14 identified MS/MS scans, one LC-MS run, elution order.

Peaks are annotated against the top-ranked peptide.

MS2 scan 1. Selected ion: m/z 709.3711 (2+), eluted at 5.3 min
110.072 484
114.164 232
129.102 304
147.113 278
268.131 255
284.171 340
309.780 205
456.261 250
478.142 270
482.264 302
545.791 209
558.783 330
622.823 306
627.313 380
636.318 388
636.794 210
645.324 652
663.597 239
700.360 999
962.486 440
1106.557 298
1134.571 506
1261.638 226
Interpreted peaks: 147.113: y1 +K, 284.171: y2 +H, 456.261: y4 +AT, 1261.638: y12, 962.486: b9, 1134.571: b11 +AT, 636.318: b12++ +H, 129.102: y1-H2O, 558.783: b11-H2O++, 627.313: b12-H2O++, 700.360: parent-H2O++, 110.072: imm(H)
Proposed peptide: RPNLAGHTDATHK
Chance of being right: 90%
Next best: none found
Formula: C59H96N22O19
Bonds covered: 4 of 12
Taxon: Acididesulfobacillus acetoxydans

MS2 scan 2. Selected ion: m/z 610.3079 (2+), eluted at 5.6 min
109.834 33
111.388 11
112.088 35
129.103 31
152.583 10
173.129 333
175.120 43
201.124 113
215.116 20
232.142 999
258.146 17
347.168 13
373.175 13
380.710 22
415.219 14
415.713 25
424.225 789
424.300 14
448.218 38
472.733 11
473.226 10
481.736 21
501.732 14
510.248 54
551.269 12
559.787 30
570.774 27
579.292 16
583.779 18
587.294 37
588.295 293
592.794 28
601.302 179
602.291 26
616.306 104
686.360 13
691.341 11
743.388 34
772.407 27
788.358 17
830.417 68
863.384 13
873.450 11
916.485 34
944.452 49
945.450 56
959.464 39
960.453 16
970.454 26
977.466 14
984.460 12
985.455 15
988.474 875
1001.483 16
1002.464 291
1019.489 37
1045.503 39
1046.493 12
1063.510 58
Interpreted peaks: 175.120: y1 +R, 232.142: y2 +G, 347.168: y3 +D, 448.218: y4 +T, 380.710: y7++ +GVR, 424.225: y8++ +S, 481.736: y9++ +D, 1019.489: y10 +G, 510.248: y10++, 559.787: y11++ +V, 201.124: b2 +TV, 258.146: b3 +G, 373.175: b4 +D, 616.306: b7 +SGV, 772.407: b8 +R, 873.450: b9 +T, 988.474: b10 +D, 1045.503: b11 +G, 215.116: y2-NH3, 587.294: y5-NH3, 686.360: y6-NH3, 743.388: y7-NH3, 830.417: y8-NH3, 415.219: y8-H2O++, 415.713: y8-NH3++, 944.452: y9-H2O, 945.450: y9-NH3, 472.733: y9-H2O++, 473.226: y9-NH3++, 1001.483: y10-H2O, 1002.464: y10-NH3, 501.732: y10-NH3++, 551.269: y11-NH3++, 970.454: b10-H2O, 173.129: a2, 601.302: parent-H2O++, 112.088: imm(R-NH3)
Proposed peptide: TVGDSGVRTDGR
Chance of being right: 99%
Next best: none found
Formula: C47H82N18O20
Bonds covered: 10 of 11
Taxon: Acididesulfobacillus acetoxydans

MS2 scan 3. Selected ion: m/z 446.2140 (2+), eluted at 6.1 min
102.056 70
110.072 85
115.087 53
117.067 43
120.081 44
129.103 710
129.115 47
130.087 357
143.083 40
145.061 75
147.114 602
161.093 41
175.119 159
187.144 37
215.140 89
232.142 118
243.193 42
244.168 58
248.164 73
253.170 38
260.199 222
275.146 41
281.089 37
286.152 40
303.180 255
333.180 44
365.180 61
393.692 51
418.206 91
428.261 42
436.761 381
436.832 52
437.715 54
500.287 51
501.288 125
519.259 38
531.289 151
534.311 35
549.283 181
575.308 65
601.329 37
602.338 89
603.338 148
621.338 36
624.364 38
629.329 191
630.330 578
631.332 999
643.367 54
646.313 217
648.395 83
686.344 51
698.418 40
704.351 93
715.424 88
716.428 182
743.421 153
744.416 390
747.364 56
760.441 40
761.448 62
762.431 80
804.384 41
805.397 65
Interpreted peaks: 175.119: y1 +R, 303.180: y2 +Q, 418.206: y3 +D, 531.289: y4 +L, 646.313: y5 +D, 747.364: y6 +T, 804.384: y7 +G, 145.061: b2 +SG, 286.152: y2-NH3, 365.180: y6-H2O++, 393.692: y7-H2O++, 117.067: a2, 129.115: imm(R)
Proposed peptide: SGTDLDQR
Chance of being right: 90%
Next best: none found
Formula: C34H58N12O16
Bonds covered: 7 of 7
Taxon: Acididesulfobacillus acetoxydans

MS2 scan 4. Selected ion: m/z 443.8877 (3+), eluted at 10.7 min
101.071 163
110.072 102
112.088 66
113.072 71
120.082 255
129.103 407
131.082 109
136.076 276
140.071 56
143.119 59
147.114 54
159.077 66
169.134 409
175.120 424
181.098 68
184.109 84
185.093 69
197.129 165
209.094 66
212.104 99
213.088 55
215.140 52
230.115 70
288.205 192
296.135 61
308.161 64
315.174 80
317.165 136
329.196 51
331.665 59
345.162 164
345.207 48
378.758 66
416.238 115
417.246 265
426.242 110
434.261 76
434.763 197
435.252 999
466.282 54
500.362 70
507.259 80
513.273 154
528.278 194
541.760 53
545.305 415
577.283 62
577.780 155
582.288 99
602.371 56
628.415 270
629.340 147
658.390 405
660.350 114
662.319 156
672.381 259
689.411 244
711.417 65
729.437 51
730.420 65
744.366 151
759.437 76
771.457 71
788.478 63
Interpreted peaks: 147.114: y1 +K, 466.282: y3 +YR, 629.340: y4 +Y, 315.174: y4++, 744.366: y5 +D, 159.077: b2 +GT, 129.103: y1-H2O, 577.283: y9-H2O++, 577.780: y9-NH3++, 131.082: a2, 101.071: imm(Q), 112.088: imm(R-NH3), 136.076: imm(Y)
Proposed peptide: GTQEGIDYYRK
Chance of being right: 90%
Next best: none found
Formula: C58H88N16O20
Bonds covered: 5 of 10
Taxon: Acididesulfobacillus acetoxydans
Further peaks fit a co-eluting peptide: QTLQEIR/2 at m/z 444.25, with 175.120: y1, 230.115: b2, 288.205: y2, 417.246: y3, 545.305: y4, 658.390: y5, 759.437: y6

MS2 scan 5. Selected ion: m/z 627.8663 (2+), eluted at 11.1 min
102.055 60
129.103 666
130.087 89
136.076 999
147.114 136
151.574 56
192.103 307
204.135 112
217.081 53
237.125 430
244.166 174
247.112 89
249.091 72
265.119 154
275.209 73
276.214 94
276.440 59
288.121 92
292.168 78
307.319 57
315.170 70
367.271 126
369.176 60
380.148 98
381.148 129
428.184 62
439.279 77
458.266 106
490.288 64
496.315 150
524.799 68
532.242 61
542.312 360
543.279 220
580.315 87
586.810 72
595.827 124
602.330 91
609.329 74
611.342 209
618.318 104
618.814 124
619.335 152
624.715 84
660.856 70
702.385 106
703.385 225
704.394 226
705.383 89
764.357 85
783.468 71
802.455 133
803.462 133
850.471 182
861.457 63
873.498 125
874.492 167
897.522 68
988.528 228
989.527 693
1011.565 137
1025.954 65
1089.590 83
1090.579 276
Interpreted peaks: 147.114: y1 +K, 244.166: y2 +P, 897.522: b8, 1011.565: b9 +N, 129.103: y1-H2O, 130.087: y1-NH3, 102.055: imm(E)
Proposed peptide: ARVTILENNPK
Chance of being right: 90%
Next best: none found
Formula: C54H95N17O17
Bonds covered: 3 of 10
Taxon: Acididesulfobacillus acetoxydans

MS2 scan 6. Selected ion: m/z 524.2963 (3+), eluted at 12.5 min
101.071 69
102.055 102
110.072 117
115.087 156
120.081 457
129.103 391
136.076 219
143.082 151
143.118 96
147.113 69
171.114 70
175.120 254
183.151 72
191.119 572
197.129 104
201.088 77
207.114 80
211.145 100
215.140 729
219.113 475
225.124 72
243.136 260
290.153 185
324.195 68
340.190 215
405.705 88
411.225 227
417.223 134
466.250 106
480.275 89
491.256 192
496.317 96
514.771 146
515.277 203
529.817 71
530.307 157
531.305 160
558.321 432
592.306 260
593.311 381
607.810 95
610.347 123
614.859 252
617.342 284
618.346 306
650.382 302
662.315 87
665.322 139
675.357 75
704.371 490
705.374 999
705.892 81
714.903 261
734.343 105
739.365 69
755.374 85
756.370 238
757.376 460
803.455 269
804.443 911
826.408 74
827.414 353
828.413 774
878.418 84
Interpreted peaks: 175.120: y1 +R, 480.275: y8++, 558.321: y10++ +GV, 614.859: y11++ +L, 650.382: y12++ +A, 714.903: y13++ +E, 143.082: b2 +AA, 705.892: y13-H2O++, 115.087: a2, 101.071: imm(Q), 102.055: imm(E)
Proposed peptide: AAEALGVNQSTVVRR
Chance of being right: 90%
Next best: none found
Formula: C65H115N23O22
Bonds covered: 6 of 14
Taxon: Acididesulfobacillus acetoxydans
Further peaks fit a co-eluting peptide: EIVSSLQNR/2 at m/z 523.29, with 243.136: b2, 417.223: y3, 530.307: y4, 617.342: y5, 704.371: y6

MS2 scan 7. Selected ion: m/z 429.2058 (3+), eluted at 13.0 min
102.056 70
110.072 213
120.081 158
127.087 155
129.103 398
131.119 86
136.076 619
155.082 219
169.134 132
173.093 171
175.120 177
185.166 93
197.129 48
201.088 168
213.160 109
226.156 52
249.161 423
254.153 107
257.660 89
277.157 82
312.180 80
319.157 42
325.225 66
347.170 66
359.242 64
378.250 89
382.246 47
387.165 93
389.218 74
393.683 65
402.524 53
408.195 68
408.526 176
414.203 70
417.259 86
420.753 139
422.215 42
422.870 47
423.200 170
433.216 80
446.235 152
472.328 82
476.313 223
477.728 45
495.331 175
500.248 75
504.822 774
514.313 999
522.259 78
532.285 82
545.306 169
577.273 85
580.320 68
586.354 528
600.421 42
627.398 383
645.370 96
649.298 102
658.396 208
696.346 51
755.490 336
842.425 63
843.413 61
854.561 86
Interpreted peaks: 175.120: y1 +R, 649.298: y5, 393.683: y6++ +H, 387.165: b3 +RDD, 500.248: b4 +L, 319.157: b5++ +H, 423.200: parent-H2O+++, 110.072: imm(H)
Proposed peptide: RDDLHDDLMR
Chance of being right: 90%
Next best: none found
Formula: C51H84N18O19S
Bonds covered: 4 of 9
Taxon: Acididesulfobacillus acetoxydans
Further peaks fit a co-eluting peptide: IYGPVKLPGKGR/3 at m/z 428.93, with 277.157: b2, 417.259: y4, 514.313: y5, 627.398: y6, 658.396: b6, 755.490: y7, 854.561: y8

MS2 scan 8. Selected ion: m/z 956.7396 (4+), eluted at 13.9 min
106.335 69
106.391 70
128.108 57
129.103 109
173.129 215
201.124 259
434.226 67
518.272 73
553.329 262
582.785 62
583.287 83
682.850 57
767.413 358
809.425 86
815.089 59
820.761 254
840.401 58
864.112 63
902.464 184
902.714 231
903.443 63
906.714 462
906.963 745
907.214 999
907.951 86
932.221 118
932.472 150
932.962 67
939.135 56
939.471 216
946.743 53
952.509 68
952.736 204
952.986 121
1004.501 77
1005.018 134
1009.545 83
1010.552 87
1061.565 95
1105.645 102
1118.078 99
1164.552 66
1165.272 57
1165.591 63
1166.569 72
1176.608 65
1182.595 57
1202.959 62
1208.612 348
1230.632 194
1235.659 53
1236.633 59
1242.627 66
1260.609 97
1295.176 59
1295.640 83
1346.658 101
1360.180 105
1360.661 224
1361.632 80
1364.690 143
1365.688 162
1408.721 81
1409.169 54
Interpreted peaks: 434.226: y4, 767.413: y7 +PVH, 1105.645: y10 +PLK, 553.329: y10++, 1004.501: y18++, 1118.078: y20++ +NL, 1230.632: y22++ +PQ, 820.761: y22+++, 1295.176: y23++ +E, 939.135: y25+++ +PE, 1208.612: y32+++, 906.714: y32++++, 201.124: b2 +VT, 1009.545: b9, 1235.659: b11 +PE, 1364.690: b12 +E, 682.850: b12++, 840.401: b22+++, 1295.640: b23++ +A, 1360.180: b24++ +E, 939.471: b25+++ +P, 129.103: y1-H2O, 1346.658: b12-H2O, 173.129: a2, 906.963: y32++++ isotope, 907.214: y32++++ 2nd isotope, 1010.552: b9 isotope, 1365.688: b12 isotope
Proposed peptide: VTPQVREQAPEEPQNLSTNRDEAEPLKPVHTGEK
Chance of being right: 90%
Next best: none found
Formula: C162H263N49O58
Bonds covered: 12 of 33
Taxon: Acididesulfobacillus acetoxydans

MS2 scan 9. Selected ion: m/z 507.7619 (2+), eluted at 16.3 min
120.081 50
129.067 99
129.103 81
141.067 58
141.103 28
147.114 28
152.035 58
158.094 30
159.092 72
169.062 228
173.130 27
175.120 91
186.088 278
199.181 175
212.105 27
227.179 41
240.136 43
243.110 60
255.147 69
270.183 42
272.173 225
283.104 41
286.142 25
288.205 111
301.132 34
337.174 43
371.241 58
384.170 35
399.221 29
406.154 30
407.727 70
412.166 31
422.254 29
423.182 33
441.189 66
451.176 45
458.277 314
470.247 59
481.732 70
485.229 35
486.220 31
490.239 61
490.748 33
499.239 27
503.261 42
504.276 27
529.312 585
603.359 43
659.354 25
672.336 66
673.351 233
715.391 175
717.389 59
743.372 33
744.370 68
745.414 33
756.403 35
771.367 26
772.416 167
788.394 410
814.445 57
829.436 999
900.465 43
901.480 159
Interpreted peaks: 175.120: y1 +R, 272.173: y2 +P, 371.241: y3 +V, 458.277: y4 +S, 529.312: y5 +A, 715.391: y6 +W, 772.416: y7 +G, 829.436: y8 +G, 186.088: b2 +GQ, 243.110: b3 +G, 255.147: y2-NH3, 470.247: y9-H2O++, 169.062: b2-NH3, 283.104: b4-NH3, 158.094: a2, 301.132: int GGW, 159.092: imm(W)
Proposed peptide: GQGGWASVPR
Chance of being right: 99%
Next best: none found
Formula: C44H67N15O13
Bonds covered: 8 of 9
Taxon: Acididesulfobacillus acetoxydans

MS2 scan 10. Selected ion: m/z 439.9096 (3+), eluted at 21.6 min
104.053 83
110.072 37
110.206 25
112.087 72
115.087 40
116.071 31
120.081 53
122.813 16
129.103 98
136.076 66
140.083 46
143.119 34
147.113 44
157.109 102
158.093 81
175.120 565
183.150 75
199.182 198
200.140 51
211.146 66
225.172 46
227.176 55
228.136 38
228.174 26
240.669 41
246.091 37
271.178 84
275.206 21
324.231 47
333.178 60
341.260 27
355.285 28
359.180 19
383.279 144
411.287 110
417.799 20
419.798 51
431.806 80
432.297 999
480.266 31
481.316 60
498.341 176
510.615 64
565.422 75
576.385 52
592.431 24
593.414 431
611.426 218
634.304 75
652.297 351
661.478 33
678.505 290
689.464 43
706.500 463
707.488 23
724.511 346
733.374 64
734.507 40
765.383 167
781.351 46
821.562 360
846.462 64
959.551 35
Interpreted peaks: 147.113: y1 +K, 275.206: y2 +K, 634.304: y5 +DDE, 733.374: y6 +V, 846.462: y7 +L, 959.551: y8 +L, 480.266: y8++, 246.091: b2 +MN, 359.180: b3 +I, 129.103: y1-H2O, 104.053: imm(M)
Proposed peptide: MNILLVDDEKK
Chance of being right: 90%
Next best: none found
Formula: C57H100N14O19S
Bonds covered: 7 of 10
Taxon: Acididesulfobacillus acetoxydans

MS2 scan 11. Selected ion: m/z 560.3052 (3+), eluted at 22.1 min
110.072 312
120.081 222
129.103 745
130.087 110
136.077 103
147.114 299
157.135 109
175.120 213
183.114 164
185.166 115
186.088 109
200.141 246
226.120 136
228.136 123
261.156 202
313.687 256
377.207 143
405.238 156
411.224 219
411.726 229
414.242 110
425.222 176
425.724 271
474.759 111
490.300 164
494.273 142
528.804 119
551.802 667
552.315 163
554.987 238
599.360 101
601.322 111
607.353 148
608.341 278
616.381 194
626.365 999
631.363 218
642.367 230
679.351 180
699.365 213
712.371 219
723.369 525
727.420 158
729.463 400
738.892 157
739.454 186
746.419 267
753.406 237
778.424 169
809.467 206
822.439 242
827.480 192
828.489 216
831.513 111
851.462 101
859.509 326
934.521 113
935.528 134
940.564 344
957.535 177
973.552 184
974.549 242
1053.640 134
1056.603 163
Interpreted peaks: 147.114: y1 +K, 753.406: y6, 377.207: y6++, 200.141: b2 +KA, 699.365: b7, 129.103: y1-H2O, 130.087: y1-NH3, 425.222: y7-H2O++, 183.114: b2-NH3, 552.315: b6-H2O, 110.072: imm(H)
Proposed peptide: KAAGLEELNPSVWHK
Chance of being right: 90%
Next best: none found
Formula: C76H119N21O22
Bonds covered: 4 of 14
Taxon: Acididesulfobacillus acetoxydans
Further peaks fit a co-eluting peptide: QGLVDGYAGLK/2 at m/z 560.81, with 186.088: b2, 608.341: y6, 723.369: y7, 822.439: y8, 935.528: y9

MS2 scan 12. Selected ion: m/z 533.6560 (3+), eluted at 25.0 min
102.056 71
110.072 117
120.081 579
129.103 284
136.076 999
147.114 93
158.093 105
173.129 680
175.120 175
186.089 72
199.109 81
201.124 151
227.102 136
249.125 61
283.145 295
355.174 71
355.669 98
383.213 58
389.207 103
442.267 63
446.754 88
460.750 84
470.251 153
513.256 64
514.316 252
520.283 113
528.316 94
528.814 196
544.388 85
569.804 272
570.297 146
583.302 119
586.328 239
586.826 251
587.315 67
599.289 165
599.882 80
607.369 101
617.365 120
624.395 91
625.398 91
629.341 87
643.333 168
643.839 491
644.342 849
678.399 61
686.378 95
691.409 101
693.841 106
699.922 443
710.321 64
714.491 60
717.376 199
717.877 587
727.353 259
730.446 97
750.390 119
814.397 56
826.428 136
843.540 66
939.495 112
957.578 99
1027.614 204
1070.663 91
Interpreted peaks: 147.114: y1 +K, 617.365: y5, 730.446: y6 +L, 843.540: y7 +L, 957.578: y8 +N, 1070.663: y9 +L, 599.882: y10++ +K, 699.922: y12++ +AE, 201.124: b2 +SL, 129.103: y1-H2O, 691.409: y12-NH3++, 173.129: a2, 102.056: imm(E)
Proposed peptide: SLAEKLNLLENKVK
Chance of being right: 99%
Next best: none found
Formula: C71H127N19O22
Bonds covered: 8 of 13
Taxon: Acididesulfobacillus acetoxydans
Further peaks fit a co-eluting peptide: IGAGHLHPHFAFVDPELVQESHAR/5 at m/z 533.68, with 175.120: y1, 470.251: y4, 599.289: y5, 686.378: b7, 727.353: y6

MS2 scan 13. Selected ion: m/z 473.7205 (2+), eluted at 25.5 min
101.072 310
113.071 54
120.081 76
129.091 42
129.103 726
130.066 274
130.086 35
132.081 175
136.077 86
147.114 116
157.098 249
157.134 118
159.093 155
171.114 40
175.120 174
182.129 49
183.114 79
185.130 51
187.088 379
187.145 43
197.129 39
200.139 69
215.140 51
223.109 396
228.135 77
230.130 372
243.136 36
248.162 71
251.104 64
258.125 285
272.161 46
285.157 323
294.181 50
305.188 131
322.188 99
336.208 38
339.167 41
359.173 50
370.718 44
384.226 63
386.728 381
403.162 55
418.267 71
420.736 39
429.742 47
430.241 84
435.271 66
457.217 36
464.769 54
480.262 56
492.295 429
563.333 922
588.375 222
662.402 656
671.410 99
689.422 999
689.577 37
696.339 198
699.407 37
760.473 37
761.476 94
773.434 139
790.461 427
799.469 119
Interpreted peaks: 147.114: y1 +K, 294.181: y2 +F, 480.262: y3 +W, 696.339: y5 +SE, 251.104: b2 +SY, 129.103: y1-H2O, 130.086: y1-NH3, 223.109: a2, 120.081: imm(F), 136.077: imm(Y), 159.093: imm(W)
Proposed peptide: SYSEWFK
Chance of being right: 90%
Next best: none found
Formula: C46H59N9O13
Bonds covered: 4 of 6
Taxon: Acididesulfobacillus acetoxydans
Further peaks fit a co-eluting peptide: GVQVAGLFR/2 at m/z 473.78, with 157.098: b2, 175.120: y1, 285.157: b3, 322.188: y2, 384.226: b4, 435.271: y3, 492.295: y4, 563.333: y5, 662.402: y6, 790.461: y7

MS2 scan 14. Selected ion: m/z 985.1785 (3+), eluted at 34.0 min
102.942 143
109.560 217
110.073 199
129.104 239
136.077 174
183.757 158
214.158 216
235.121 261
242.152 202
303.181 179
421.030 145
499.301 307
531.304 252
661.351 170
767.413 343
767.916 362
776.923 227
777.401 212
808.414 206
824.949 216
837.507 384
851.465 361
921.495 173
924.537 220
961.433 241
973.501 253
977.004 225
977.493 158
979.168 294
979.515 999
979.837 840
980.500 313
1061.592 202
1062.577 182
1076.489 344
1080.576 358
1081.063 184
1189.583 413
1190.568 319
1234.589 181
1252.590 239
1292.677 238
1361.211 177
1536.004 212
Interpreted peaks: 499.301: y5, 837.507: y8 +PQL, 924.537: y9 +S, 1061.592: y10 +H, 531.304: y10++, 767.413: y14++, 851.465: y16++ +PA, 235.121: b2 +HP, 808.414: b7, 1252.590: b11, 1234.589: b11-H2O, 979.168: parent-H2O+++, 979.515: parent-NH3+++, 110.073: imm(H), 767.916: y14++ isotope
Proposed peptide: HPEFSPLELSDPAPDFIHSPQLPGAVR
Chance of being right: 90%
Next best: none found
Formula: C135H201N35O40
Bonds covered: 8 of 26
Taxon: Acididesulfobacillus acetoxydans

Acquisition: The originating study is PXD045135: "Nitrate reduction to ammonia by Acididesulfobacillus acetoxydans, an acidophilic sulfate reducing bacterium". Sample: Acididesulfobacillus acetoxydans. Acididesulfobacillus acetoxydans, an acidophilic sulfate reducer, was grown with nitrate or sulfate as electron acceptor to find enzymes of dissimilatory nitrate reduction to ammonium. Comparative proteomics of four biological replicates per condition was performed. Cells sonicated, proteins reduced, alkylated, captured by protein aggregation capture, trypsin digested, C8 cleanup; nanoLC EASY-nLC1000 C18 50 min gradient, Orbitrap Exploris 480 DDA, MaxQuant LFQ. Conditions of this sample: strain: DSM 29876; material: cells; medium: anoxic basal medium with glycerol and yeast extract; time: mid-exponential phase; treatment: nitrate as electron acceptor (20 mM nitrate). Peptides were produced with trypsin as the protease. Which instrument and fragmentation? Orbitrap Exploris 480 and HCD.